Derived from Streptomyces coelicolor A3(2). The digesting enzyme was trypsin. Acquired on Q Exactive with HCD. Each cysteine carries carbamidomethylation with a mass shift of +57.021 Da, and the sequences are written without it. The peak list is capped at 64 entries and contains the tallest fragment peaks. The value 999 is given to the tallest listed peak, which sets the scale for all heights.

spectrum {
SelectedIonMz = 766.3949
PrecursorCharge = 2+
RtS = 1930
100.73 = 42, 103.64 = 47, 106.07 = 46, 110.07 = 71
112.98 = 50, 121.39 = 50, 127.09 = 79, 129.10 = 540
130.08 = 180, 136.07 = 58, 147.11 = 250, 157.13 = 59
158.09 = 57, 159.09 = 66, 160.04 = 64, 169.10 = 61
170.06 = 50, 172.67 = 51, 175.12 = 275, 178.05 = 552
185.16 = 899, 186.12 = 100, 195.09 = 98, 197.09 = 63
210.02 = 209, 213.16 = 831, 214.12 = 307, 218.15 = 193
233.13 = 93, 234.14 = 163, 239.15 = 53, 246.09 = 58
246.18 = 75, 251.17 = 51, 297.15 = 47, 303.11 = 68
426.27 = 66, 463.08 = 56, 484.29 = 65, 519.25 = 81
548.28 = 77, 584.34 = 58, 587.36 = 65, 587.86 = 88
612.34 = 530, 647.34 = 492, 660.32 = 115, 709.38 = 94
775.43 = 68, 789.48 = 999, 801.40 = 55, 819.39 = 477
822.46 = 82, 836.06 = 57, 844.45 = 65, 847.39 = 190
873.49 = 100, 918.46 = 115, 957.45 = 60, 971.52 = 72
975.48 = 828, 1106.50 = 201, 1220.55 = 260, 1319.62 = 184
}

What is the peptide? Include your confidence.
IVVNMGVGDAARDSK, probability 99%

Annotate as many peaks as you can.
129.10 (y1-H2O); 130.08 (y1-NH3); 147.11 (y1); 185.16 (a2); 186.12 (VN-CO internal); 213.16 (b2); 214.12 (VN internal); 234.14 (y2); 246.09 (NM internal); 303.11 (NMG internal); 426.27 (b4); 647.34 (y6); 660.32 (y13++); 819.39 (y8); 918.46 (y9); 975.48 (y10); 1220.55 (y12); 1319.62 (y13)

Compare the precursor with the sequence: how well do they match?
The theoretical value, m/z 766.3985, yields a relative error of -4.7 ppm.

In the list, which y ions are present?
y1, y2, y6, y8, y9, y10, y12 and y13.

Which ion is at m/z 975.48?
Peak m/z 975.48 -> y10: the last 10 residues (GVGDAARDSK), charge 1+.